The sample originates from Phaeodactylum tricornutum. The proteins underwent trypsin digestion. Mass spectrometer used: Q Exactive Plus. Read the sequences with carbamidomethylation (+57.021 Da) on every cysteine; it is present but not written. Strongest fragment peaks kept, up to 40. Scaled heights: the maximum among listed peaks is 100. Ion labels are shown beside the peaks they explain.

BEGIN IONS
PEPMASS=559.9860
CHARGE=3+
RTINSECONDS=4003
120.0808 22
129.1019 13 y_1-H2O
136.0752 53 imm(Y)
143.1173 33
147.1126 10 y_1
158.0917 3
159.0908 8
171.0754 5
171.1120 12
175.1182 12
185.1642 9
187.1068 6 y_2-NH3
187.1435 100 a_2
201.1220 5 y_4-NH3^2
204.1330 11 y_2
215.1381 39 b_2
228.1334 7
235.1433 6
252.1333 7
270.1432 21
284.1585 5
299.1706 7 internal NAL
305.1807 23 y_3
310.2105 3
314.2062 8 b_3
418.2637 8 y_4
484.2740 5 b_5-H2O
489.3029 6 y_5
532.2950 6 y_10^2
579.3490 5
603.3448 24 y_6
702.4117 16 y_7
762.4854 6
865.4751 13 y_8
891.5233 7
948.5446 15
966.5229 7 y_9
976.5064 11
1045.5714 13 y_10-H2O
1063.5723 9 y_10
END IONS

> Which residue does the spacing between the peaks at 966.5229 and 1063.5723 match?
The match is proline (P): gap 97.0494, residue mass 97.0528.

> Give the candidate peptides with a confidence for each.
TLVSTLPTYVNALTGK
Probability: 99%